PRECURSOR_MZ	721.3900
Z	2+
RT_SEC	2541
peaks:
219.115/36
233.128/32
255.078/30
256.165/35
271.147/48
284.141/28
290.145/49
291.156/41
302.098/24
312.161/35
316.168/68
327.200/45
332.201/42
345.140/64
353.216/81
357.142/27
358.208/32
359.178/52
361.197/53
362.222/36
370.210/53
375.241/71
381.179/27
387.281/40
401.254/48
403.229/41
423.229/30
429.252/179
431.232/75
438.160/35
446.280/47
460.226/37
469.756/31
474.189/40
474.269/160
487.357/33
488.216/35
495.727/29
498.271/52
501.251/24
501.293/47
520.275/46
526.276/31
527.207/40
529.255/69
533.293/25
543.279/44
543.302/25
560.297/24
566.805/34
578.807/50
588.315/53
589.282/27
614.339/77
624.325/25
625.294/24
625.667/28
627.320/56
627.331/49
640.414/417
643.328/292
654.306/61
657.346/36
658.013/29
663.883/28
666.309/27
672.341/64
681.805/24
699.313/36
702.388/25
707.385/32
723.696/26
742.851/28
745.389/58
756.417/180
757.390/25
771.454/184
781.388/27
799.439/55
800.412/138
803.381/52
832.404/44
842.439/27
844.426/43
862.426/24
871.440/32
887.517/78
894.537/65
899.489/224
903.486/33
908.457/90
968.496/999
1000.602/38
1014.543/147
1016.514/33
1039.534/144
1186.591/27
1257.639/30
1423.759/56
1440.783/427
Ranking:
#1 ALAFAPDLPNAWR 90%
PTMs: none | Monoisotopic mass: 1440.7514 Da | Precursor error: +9.7 ppm | Intensity explained: 31% | From protein: NADH-dependent flavin oxidoreductase (CCNA_03179, A0A0H3CAY7) | Position in protein: 340-352 | Neutral mass: 1440.765 Da | Order not shown by the fragments: A1-L2, P9-A11, W12-R13
Assigned peaks:
y2 361.197
y5 643.328
y6 756.417
y7 871.440
y8 968.496
y9 1039.534
y9++ 520.275
y10 1186.591
y11 1257.639
b3 256.165
b4 403.229
b5 474.269
b8 799.439
y4-NH3 529.255
a4 375.241
Likely also present: LAMLNEMPGVLVR, 2+, precursor 721.90. Ions: b3 316.168, b4 429.252, y6 640.414, b6 672.341, y7 771.454, b7 803.381, y9 1014.543

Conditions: The sample originates from Caulobacter vibrioides NA1000. Recorded for this sample: strain: NA1000; material: whole cells. The peptides come from proteins digested with trypsin. Acquired on timsTOF Pro.